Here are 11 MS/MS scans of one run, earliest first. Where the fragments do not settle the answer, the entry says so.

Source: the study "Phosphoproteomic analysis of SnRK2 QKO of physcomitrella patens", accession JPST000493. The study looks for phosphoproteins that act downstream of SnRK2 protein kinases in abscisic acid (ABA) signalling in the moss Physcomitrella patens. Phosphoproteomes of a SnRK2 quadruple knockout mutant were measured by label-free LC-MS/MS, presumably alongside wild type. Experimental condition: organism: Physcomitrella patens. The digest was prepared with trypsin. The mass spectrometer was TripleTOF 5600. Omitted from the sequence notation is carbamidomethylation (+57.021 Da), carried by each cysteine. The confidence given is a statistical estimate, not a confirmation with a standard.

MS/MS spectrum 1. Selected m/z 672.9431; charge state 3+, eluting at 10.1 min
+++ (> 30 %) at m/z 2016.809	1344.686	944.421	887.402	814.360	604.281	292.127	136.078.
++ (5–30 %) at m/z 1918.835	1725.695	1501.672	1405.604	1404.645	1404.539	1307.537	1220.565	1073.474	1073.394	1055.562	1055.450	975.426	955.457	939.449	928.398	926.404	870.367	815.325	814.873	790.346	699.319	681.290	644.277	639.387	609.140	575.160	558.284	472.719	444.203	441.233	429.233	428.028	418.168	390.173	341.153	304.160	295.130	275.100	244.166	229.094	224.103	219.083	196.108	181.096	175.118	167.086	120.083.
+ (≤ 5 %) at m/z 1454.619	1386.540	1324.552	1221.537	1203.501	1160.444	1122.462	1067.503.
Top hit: YQGS(+79.97)PPSFEGPGEYHER (98%)
Chemical formula: C86H118N23O32P | Monoisotopic mass: 2015.8051 Da | Cleavages seen: 10 of 16 | Order not fixed by the main ion series: Y1-Q2, G3-S4, P6-F8, G12-E13, Y14-H15
Matched peaks: {"Imm-F": 120.083, "Imm-Y": 136.078, "y1": 175.118, "b2-NH3": 275.100, "b2": 292.127, "y2": 304.160, "b4-H3PO4": 418.168, "y7 2+": 444.203, "y8 2+": 472.719, "y4": 604.281, "b7-H3PO4": 699.319, "y6": 790.346, "y15-H3PO4 2+": 814.360, "y7-NH3": 870.367, "y7": 887.402, "y8-H2O": 926.404, "y8": 944.421, "b9-H3PO4": 975.426, "y9-H2O": 1055.450, "b9": 1073.394, "y9": 1073.474, "y10-NH3": 1203.501, "y12": 1404.645, "y13": 1501.672, "y15": 1725.695, "precursor": 2016.809}

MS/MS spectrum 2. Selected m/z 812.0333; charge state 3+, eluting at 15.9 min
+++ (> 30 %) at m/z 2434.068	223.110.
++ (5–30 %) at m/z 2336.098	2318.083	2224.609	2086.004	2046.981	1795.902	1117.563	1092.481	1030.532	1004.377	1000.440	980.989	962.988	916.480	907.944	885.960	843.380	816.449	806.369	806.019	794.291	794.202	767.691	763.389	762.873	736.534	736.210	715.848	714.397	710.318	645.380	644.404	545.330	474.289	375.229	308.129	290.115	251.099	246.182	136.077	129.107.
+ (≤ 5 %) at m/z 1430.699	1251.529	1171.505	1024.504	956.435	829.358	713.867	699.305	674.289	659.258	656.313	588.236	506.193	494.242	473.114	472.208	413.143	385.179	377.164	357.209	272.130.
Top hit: SYGSQT(+79.97)SGRPSESDVGDVAVEVK (45%); else SYGSQTS(+79.97)GRPSESDVGDVAVEVK (45%)
Too few site-determining ions to place the modification firmly.
Matched peaks, assuming the first: {"Imm-Y": 136.077, "a2": 223.110, "y2": 246.182, "b2": 251.099, "b3-H2O": 290.115, "b3": 308.129, "y3-H2O": 357.209, "y3": 375.229, "y4": 474.289, "b5-NH3": 506.193, "y5": 545.330, "y6": 644.404, "b12 2+": 659.258, "y14 2+": 715.848, "precursor-H2O 3+": 806.019, "precursor-NH3 3+": 806.369, "y8": 816.449, "y18 2+": 956.435, "b9": 1004.377, "y10": 1030.532, "y21 2+": 1092.481, "y11": 1117.563, "y14": 1430.699, "y21-H3PO4": 2086.004, "precursor": 2434.068}

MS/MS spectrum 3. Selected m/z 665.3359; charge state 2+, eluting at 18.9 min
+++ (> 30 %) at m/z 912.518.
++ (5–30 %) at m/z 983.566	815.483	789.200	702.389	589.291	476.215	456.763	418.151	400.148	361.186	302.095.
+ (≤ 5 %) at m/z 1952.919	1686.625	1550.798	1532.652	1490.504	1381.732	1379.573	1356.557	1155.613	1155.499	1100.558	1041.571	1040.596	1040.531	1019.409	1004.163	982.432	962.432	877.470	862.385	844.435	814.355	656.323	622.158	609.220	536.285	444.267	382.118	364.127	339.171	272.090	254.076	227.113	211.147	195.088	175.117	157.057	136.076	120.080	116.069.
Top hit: SSDGAPLILDGER (99%)
Chemical formula: C55H92N16O22 | Monoisotopic mass: 1328.6572 Da | Cleavages seen: 10 of 12 | Order not fixed by the main ion series: G11-E12
Matched peaks: {"y1": 175.117, "internal-PL": 211.147, "b3-H2O": 272.090, "y3": 361.186, "b5-H2O": 400.148, "b5": 418.151, "y8 2+": 456.763, "y4": 476.215, "y5": 589.291, "precursor-H2O 2+": 656.323, "y6": 702.389, "y7": 815.483, "y8": 912.518, "y9": 983.566, "y10": 1040.596, "y11": 1155.613}

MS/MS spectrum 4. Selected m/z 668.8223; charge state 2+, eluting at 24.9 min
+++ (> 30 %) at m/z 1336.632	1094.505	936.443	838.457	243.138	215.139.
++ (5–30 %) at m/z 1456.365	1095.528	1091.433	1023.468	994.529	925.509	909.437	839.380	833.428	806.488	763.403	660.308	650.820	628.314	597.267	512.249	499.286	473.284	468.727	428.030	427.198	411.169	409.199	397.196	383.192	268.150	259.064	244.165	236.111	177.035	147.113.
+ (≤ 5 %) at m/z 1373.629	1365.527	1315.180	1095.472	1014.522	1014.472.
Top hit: ELASPLESVS(+79.97)PK (95%)
Chemical formula: C55H94N13O23P | Monoisotopic mass: 1335.6323 Da | Cleavages seen: 8 of 11 | Order not fixed by the main ion series: E1-L2, L6-E7, S8-V9
Matched peaks: {"y1": 147.113, "a2": 215.139, "b2": 243.138, "y2": 244.165, "b4-H2O": 383.192, "y3": 411.169, "y8 2+": 468.727, "y5-H3PO4": 499.286, "y9 2+": 512.249, "y5": 597.267, "precursor-NH3 2+": 660.308, "y8-H3PO4": 838.457, "y7": 839.380, "y9-H3PO4": 925.509, "y8": 936.443, "y9": 1023.468, "y10": 1094.505}

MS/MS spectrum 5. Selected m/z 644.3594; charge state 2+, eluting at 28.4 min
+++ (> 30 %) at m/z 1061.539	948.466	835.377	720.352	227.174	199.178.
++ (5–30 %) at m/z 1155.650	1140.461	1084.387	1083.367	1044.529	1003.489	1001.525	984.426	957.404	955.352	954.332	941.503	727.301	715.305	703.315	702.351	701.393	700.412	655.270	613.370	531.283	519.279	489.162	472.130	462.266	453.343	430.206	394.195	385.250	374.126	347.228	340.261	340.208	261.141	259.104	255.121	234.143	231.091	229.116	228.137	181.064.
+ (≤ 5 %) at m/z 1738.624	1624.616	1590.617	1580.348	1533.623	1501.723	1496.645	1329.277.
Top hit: LIIIDSNGDISK (99%)
Chemical formula: C56H98N14O20 | Monoisotopic mass: 1286.7082 Da | Cleavages seen: 7 of 11 | Order not fixed by the main ion series: S6-N7, G8-D9, S11-K12
Matched peaks: {"a2": 199.178, "b2": 227.174, "internal-ID": 229.116, "y2": 234.143, "internal-SNG": 259.104, "b3": 340.261, "y3": 347.228, "b4": 453.343, "y5": 519.279, "y10 2+": 531.283, "y7-H2O": 702.351, "y7-NH3": 703.315, "y7": 720.352, "y8": 835.377, "b9": 941.503, "y9": 948.466, "y10-NH3": 1044.529, "y10": 1061.539}

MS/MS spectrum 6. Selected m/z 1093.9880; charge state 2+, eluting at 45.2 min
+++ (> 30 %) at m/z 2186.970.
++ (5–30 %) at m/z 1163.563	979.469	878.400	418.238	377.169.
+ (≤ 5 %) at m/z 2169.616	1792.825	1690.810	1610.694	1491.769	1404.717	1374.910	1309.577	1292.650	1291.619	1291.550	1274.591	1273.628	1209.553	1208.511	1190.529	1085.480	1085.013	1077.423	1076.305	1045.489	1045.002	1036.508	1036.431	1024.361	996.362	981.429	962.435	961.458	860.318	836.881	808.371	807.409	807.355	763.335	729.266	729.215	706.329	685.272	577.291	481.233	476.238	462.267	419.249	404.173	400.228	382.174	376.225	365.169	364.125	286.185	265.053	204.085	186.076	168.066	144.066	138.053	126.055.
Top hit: ESNS(+79.97)PTSLQAITATETVDDK (85%); else ES(+79.97)NSPTSLQAITATETVDDK (5%)
Too few site-determining ions to place the modification firmly.
Chemical formula: C86H144N23O41P | Monoisotopic mass: 2185.9628 Da | Cleavages seen: 10 of 19 | Order not fixed by the main ion series: E1-T6, A10-I11, A13-T14, D18-K20
Matched peaks, assuming the first: {"y3": 377.169, "y4": 476.238, "y5": 577.291, "b7-H3PO4": 685.272, "y6": 706.329, "y8": 878.400, "y9-H2O": 961.458, "y9-NH3": 962.435, "y9": 979.469, "precursor-H3PO4 2+": 1045.002, "b10-H2O": 1077.423, "precursor-NH3 2+": 1085.480, "y11": 1163.563, "b11-H2O": 1190.529, "b11": 1208.511, "y12-H2O": 1273.628, "y12-NH3": 1274.591, "b12-H2O": 1291.550, "y12": 1291.619, "b12": 1309.577, "y13": 1404.717, "y14": 1491.769, "b15": 1610.694, "b17-H2O": 1792.825, "precursor": 2186.970}

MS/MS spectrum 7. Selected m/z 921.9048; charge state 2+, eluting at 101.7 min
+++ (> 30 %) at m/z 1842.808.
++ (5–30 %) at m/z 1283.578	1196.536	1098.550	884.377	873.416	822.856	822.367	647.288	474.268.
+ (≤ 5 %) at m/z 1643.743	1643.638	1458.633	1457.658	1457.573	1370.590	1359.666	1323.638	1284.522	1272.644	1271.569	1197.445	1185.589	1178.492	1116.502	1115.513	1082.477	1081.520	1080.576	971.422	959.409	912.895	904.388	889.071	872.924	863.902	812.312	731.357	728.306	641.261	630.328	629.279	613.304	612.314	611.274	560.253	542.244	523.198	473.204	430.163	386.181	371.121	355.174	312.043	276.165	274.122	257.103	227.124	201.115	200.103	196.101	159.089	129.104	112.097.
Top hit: AQWSSSPQSGVSS(+79.97)PTTR (95%)
Chemical formula: C73H116N23O31P | Monoisotopic mass: 1841.7945 Da | Cleavages seen: 11 of 16 | Order not fixed by the main ion series: A1-Q2, P7-Q8, G10-V11, P14-T15, T16-R17
Matched peaks: {"Imm-W": 159.089, "b2": 200.103, "y2": 276.165, "b3": 386.181, "y4": 474.268, "b5-H2O": 542.244, "b5": 560.253, "b6-H2O": 629.279, "y6-H3PO4": 630.328, "y5": 641.261, "b6": 647.288, "y6": 728.306, "y15 2+": 822.367, "precursor-H3PO4 2+": 872.924, "y8": 884.377, "precursor-H2O 2+": 912.895, "b9": 959.409, "y9": 971.422, "y11-H3PO4": 1098.550, "b11": 1115.513, "y12-H3PO4": 1185.589, "y11": 1196.536, "b13-H3PO4": 1271.569, "y12": 1283.578, "y14-H3PO4": 1359.666, "y13": 1370.590, "precursor": 1842.808}

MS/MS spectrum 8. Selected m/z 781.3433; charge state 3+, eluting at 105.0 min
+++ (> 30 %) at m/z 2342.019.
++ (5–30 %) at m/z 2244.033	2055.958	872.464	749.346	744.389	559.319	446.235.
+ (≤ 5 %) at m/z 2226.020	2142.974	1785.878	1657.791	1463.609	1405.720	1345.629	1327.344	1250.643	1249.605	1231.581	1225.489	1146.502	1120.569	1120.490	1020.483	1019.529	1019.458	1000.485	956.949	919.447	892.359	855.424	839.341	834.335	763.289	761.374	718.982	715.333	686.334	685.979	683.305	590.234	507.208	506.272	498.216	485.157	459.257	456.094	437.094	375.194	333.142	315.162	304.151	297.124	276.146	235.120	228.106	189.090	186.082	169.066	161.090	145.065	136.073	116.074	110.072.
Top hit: TSGSGS(+79.97)QHDRETFQGQIAAER (75%); else TSGS(+79.97)GSQHDRETFQGQIAAER (15%)
Too few site-determining ions to place the modification firmly.
Matched peaks, assuming the first: {"Imm-H": 110.072, "a2": 161.090, "b2": 189.090, "b4": 333.142, "y3": 375.194, "y4": 446.235, "b10-H3PO4 2+": 498.216, "y5": 559.319, "y7": 744.389, "b9-H3PO4": 839.341, "y8-NH3": 855.424, "y8": 872.464, "b16 2+": 892.359, "y9": 1019.529, "y10": 1120.569, "y11": 1249.605, "y12": 1405.720, "y14": 1657.791, "y15": 1785.878, "y19-H3PO4": 2055.958, "y20-H3PO4": 2142.974, "precursor": 2342.019}

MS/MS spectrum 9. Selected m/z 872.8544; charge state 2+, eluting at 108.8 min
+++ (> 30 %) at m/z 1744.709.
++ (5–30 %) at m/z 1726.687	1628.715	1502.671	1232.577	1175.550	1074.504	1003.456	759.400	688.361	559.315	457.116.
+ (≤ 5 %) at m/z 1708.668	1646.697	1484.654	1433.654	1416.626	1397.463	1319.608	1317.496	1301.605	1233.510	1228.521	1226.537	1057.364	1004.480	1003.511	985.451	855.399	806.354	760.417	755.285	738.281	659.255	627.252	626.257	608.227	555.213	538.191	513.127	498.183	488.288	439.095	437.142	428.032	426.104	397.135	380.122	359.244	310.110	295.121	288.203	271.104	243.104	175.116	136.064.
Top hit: GSS(+79.97)NSGTAEDAEAEAIR (70%); else GS(+79.97)SNSGTAEDAEAEAIR (30%)
Too few site-determining ions to place the modification firmly.
Matched peaks, assuming the first: {"y1": 175.116, "y2": 288.203, "y3": 359.244, "b4": 426.104, "y4": 488.288, "b5": 513.127, "y5": 559.315, "y6": 688.361, "y7": 759.400, "y9-H2O": 985.451, "y9": 1003.456, "b11": 1057.364, "y10": 1074.504, "y11": 1175.550, "y12": 1232.577, "y13-H2O": 1301.605, "y13": 1319.608, "y14-NH3": 1416.626, "y14": 1433.654, "y15-H3PO4": 1502.671, "precursor": 1744.709}

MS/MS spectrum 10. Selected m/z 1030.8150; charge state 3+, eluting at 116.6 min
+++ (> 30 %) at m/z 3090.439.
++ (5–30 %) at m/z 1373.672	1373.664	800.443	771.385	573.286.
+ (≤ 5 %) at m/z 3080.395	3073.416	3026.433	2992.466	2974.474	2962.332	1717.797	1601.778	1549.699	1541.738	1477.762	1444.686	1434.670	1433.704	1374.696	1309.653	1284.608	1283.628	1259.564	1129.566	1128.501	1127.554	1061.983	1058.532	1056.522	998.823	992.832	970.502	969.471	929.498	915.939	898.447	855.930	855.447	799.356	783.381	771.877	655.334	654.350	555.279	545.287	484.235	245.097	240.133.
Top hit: KEESVPEVASASS(+79.97)PAPAPM(+15.99)AEEPKAEEVK (75%); else KEESVPEVASAS(+79.97)SPAPAPM(+15.99)AEEPKAEEVK (20%)
Too few site-determining ions to place the modification firmly.
Matched peaks, assuming the first: {"b2-H2O": 240.133, "internal-EEPK": 484.235, "a5": 545.287, "b5-H2O": 555.279, "b5": 573.286, "y14 2+": 771.385, "y7": 800.443, "b8": 898.447, "y8": 929.498, "b9": 969.471, "b10": 1056.522, "y9": 1058.532, "b11": 1127.554, "y10": 1129.566, "y24 2+": 1259.564, "b13-H3PO4": 1283.628, "y12-CH4SO": 1309.653, "y12": 1373.664, "y13": 1444.686, "y14": 1541.738, "b15": 1549.699, "b17": 1717.797, "y28": 2962.332}

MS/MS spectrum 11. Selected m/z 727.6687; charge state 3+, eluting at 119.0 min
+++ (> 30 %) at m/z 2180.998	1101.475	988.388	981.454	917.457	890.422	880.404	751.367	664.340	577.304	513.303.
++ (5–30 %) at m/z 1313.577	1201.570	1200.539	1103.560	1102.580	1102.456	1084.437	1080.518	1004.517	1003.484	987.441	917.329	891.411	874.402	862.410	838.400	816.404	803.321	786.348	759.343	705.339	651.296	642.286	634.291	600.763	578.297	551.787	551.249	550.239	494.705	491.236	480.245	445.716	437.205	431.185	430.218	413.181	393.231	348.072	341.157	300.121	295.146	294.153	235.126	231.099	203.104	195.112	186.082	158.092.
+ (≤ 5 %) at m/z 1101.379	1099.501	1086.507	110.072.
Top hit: NAGS(+79.97)THPTAALVTESSPSVM(+15.99)K (55%); else NAGST(+79.97)HPTAALVTESSPSVM(+15.99)K (25%); else NAGSTHPT(+79.97)AALVTESSPSVM(+15.99)K (15%)
Too few site-determining ions to place the modification firmly.
Matched peaks, assuming the first: {"Imm-H": 110.072, "a2": 158.092, "internal-TE-CO": 203.104, "internal-TE": 231.099, "y2": 294.153, "b5-H3PO4": 413.181, "b10-H3PO4 2+": 445.716, "y4": 480.245, "y9 2+": 491.236, "b10 2+": 494.705, "y5-CH4SO": 513.303, "b6-H3PO4": 550.239, "b11 2+": 551.249, "b12-H3PO4 2+": 551.787, "y5": 577.304, "b12 2+": 600.763, "b13-H2O 2+": 642.286, "b13 2+": 651.296, "y6": 664.340, "y7": 751.367, "b15 2+": 759.343, "y8-H2O": 862.410, "y8": 880.404, "b10-H3PO4": 890.422, "y9-CH4SO": 917.457, "y9": 981.454, "b10": 988.388, "b11-H3PO4": 1003.484, "y10": 1080.518, "b11-NH3": 1084.437, "b11": 1101.475, "b12-H3PO4": 1102.580, "b12": 1200.539, "precursor": 2180.998}